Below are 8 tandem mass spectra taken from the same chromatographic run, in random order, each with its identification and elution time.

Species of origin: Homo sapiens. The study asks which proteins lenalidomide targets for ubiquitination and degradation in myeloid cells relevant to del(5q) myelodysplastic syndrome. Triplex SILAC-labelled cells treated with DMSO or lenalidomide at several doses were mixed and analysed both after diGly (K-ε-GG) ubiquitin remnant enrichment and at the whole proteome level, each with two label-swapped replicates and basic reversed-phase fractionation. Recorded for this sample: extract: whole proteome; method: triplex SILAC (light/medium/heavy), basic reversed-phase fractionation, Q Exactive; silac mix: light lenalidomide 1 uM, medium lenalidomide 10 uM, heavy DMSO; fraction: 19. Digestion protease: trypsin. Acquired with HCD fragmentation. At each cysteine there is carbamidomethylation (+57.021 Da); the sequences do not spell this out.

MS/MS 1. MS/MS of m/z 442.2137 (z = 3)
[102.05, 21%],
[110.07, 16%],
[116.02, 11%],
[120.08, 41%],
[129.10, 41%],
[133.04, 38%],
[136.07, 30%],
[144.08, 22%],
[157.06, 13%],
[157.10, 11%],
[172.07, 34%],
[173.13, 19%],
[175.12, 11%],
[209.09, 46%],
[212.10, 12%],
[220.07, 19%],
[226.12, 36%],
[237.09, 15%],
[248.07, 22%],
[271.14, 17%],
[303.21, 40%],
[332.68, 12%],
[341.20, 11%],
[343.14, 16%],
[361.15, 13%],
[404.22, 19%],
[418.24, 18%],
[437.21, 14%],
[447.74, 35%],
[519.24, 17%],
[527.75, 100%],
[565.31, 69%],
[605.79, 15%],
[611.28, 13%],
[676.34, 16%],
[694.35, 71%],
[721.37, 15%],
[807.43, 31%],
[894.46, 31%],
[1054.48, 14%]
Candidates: {"NGVCSLEFDRK": "confident, 99%"}
Ions assigned: 303.21 y2, 418.24 y3, 565.31 y4, 694.35 y5, 807.43 y6, 404.22 y6²⁺, 894.46 y7, 447.74 y7²⁺, 1054.48 y8, 527.75 y8²⁺, 605.79 y10²⁺, 172.07 b2, 271.14 b3, 129.10 y1-H2O, 676.34 y5-H2O, 519.24 y8-NH3²⁺, 144.08 a2, 157.10 internal-GV, 220.07 internal-CS-CO, 248.07 internal-CS, 343.14 internal-CSL-H2O, 361.15 internal-CSL, 102.05 Imm-E, 120.08 Imm-F, 133.04 Imm-C(cam)
RT: 36.1 min

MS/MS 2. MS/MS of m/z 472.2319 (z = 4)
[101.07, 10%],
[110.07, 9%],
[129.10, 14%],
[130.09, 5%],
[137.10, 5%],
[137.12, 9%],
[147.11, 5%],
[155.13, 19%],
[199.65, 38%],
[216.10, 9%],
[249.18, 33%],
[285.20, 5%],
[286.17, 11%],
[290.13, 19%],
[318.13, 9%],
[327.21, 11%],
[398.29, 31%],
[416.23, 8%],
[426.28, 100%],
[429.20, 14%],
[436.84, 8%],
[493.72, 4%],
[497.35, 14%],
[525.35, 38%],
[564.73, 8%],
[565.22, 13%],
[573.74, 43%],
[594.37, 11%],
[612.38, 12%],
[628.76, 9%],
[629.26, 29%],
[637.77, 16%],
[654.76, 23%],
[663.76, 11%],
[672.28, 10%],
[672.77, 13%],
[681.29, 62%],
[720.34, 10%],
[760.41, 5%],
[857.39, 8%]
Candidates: {"LRGVVSQCEHCRQEK": "confident, 99%"}
Ions assigned: 147.11 y1, 720.34 y5, 857.39 y6, 429.20 y6²⁺, 493.72 y7²⁺, 573.74 y8²⁺, 637.77 y9²⁺, 681.29 y10²⁺, 327.21 b3, 426.28 b4, 525.35 b5, 612.38 b6, 129.10 y1-H2O, 130.09 y1-NH3, 564.73 y8-H2O²⁺, 565.22 y8-NH3²⁺, 628.76 y9-H2O²⁺, 629.26 y9-NH3²⁺, 672.28 y10-H2O²⁺, 672.77 y10-NH3²⁺, 594.37 b6-H2O, 398.29 a4, 497.35 a5, 216.10 internal-SQ, 101.07 Imm-Q, 110.07 Imm-H
RT: 14.8 min

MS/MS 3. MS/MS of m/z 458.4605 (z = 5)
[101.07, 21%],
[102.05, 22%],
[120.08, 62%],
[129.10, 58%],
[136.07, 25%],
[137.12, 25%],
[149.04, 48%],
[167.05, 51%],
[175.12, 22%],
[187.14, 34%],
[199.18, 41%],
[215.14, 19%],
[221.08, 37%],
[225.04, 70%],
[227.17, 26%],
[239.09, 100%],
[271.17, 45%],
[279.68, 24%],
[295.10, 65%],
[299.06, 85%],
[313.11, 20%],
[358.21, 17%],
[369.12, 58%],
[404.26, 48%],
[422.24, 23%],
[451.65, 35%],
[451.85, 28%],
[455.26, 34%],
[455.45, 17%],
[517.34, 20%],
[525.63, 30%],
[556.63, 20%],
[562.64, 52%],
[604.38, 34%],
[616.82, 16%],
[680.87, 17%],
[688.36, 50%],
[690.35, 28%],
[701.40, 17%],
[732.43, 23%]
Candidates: {"KKSEIQTLKEEIEQSLTKR": "confident, 99%"}
Ions assigned: 175.12 y1, 404.26 y3, 517.34 y4, 604.38 y5, 732.43 y6, 616.82 y10²⁺, 680.87 y11²⁺, 525.63 y13³⁺, 129.10 b2²⁺, 358.21 y6-NH3²⁺, 422.24 y7-H2O²⁺, 455.26 b4-H2O, 101.07 Imm-Q, 102.05 Imm-E
RT: 64.3 min

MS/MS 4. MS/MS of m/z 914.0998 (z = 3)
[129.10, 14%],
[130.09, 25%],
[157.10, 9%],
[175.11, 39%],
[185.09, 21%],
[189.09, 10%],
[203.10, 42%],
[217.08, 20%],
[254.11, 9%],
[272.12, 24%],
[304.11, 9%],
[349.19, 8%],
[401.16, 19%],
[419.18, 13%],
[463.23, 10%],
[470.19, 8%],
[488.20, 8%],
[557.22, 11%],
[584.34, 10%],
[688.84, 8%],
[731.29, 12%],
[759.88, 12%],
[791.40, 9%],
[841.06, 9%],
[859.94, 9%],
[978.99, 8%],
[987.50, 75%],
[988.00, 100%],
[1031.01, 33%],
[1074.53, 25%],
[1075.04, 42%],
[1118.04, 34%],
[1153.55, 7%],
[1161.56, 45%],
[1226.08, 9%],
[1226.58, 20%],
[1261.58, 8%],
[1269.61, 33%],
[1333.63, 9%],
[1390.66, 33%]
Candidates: {"TTSESSSSPSASLKGPTSQESQLNAMK": "confident, 99%"}
Ions assigned: 349.19 y3, 463.23 y4, 791.40 y7, 1333.63 y12, 1390.66 y13, 759.88 y14²⁺, 859.94 y16²⁺, 987.50 y19²⁺, 1031.01 y20²⁺, 1074.53 y21²⁺, 1118.04 y22²⁺, 1161.56 y23²⁺, 1226.08 y24²⁺, 1269.61 y25²⁺, 203.10 b2, 419.18 b4, 129.10 y1-H2O, 130.09 y1-NH3, 978.99 y19-NH3²⁺, 185.09 b2-H2O, 272.12 b3-H2O, 401.16 b4-H2O, 488.20 b5-H2O, 175.11 a2, 189.09 internal-TS, 217.08 internal-SE, 304.11 internal-SES, 584.34 internal-PSASLK, 988.00 y19²⁺+i, 1075.04 y21²⁺+i, 1226.58 y24²⁺+i
RT: 42.0 min

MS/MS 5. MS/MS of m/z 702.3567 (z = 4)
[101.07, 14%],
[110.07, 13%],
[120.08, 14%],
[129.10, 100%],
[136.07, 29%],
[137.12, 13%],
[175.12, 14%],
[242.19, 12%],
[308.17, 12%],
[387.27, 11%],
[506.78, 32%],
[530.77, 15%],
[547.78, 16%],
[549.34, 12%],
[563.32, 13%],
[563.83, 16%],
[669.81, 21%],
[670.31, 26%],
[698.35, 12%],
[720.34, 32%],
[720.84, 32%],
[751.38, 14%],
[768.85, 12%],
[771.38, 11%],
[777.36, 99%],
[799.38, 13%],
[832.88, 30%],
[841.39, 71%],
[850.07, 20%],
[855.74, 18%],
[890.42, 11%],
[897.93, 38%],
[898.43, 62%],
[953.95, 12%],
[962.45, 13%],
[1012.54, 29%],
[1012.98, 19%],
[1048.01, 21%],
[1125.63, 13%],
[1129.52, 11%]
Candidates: {"IKLGHYATQLQNTYDRCPMELVR": "confident, 99%"}
Ions assigned: 175.12 y1, 387.27 y3, 530.77 y8²⁺, 669.81 y10²⁺, 720.34 y11²⁺, 777.36 y12²⁺, 841.39 y13²⁺, 897.93 y14²⁺, 1048.01 y17²⁺, 1129.52 y18²⁺, 855.74 y21³⁺, 898.43 y22³⁺, 242.19 b2, 549.34 b5, 1012.54 b9, 506.78 b9²⁺, 1125.63 b10, 563.32 b10²⁺, 768.85 y12-NH3²⁺, 832.88 y13-NH3²⁺, 308.17 internal-LGH, 101.07 Imm-Q, 110.07 Imm-H, 136.07 Imm-Y, 563.83 b10²⁺+i, 720.84 y11²⁺+i
RT: 60.3 min

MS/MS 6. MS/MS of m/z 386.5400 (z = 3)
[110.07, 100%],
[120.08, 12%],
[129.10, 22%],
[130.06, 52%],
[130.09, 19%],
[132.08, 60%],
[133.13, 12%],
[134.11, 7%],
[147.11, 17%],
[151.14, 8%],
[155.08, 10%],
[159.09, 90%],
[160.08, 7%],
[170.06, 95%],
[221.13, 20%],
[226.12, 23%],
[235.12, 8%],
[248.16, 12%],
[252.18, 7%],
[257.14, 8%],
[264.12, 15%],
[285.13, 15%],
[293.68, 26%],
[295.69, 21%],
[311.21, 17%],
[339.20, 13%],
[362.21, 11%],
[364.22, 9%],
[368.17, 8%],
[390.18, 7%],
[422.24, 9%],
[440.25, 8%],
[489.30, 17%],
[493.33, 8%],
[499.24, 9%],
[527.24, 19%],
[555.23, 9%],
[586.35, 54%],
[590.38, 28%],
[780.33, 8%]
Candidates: {"WTFHPGALTK": "confident, 99%"}
Ions assigned: 147.11 y1, 248.16 y2, 489.30 y5, 586.35 y6, 293.68 y6²⁺, 362.21 y7²⁺, 129.10 y1-H2O, 130.09 y1-NH3, 390.18 b7-H2O²⁺, 155.08 internal-PG, 226.12 internal-PGA, 235.12 internal-HP, 257.14 internal-FH-CO, 285.13 internal-FH, 339.20 internal-PGAL, 440.25 internal-PGALT, 110.07 Imm-H, 120.08 Imm-F, 159.09 Imm-W
RT: 49.1 min

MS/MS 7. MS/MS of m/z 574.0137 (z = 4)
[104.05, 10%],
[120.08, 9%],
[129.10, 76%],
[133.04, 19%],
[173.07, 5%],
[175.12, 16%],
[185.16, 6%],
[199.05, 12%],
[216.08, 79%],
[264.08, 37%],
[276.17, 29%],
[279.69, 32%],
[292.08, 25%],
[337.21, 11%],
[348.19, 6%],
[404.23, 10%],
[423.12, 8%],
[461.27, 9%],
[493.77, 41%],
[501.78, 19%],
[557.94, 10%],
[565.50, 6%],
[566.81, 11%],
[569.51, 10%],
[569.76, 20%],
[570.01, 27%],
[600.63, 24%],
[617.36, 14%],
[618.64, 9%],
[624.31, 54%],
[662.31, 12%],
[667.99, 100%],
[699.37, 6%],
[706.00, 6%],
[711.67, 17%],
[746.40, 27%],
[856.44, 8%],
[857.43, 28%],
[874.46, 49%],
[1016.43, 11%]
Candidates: {"CMMAQYNRHDSPEDVKRR": "confident, 99%"}
Ions assigned: 175.12 y1, 279.69 y4²⁺, 337.21 y5²⁺, 493.77 y8²⁺, 557.94 y13³⁺, 600.63 y14³⁺, 624.31 y15³⁺, 667.99 y16³⁺, 711.67 y17³⁺, 292.08 b2, 423.12 b3, 133.04 a1, 264.08 a2, 569.51 prec-H2O⁴⁺, 569.76 prec-NH3⁴⁺, 104.05 Imm-M, 570.01 prec-NH3⁴⁺+i
RT: 22.1 min

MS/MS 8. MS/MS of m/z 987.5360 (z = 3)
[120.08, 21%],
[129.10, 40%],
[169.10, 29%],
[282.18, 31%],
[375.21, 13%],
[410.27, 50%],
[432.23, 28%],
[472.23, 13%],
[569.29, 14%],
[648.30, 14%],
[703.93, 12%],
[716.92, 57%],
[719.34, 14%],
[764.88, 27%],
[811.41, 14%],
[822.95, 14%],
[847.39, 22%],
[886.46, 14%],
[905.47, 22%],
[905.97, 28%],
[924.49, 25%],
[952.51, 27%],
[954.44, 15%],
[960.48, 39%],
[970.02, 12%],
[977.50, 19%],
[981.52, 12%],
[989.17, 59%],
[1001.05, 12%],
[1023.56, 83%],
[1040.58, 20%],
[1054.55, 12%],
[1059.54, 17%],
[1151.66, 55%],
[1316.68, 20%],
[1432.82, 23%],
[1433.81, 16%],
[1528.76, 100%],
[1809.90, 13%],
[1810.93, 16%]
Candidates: {"MPSRPELLVKPALPDGSLVIQASEGPMK": "confident, 99%"}
Ions assigned: 375.21 y3, 432.23 y4, 648.30 y6, 719.34 y7, 847.39 y8, 960.48 y9, 1059.54 y10, 1316.68 y13, 1528.76 y15, 764.88 y15²⁺, 905.47 y18²⁺, 472.23 b4, 569.29 b5, 811.41 b7, 924.49 b8, 1023.56 b9, 1151.66 b10, 1432.82 b13, 716.92 b13²⁺, 822.95 b15²⁺, 1001.05 b19²⁺, 129.10 y1-H2O, 886.46 b17-NH3²⁺, 981.52 prec-H2O³⁺, 169.10 internal-PA, 282.18 internal-PAL, 410.27 internal-KPAL, 905.97 y18²⁺+i
RT: 76.9 min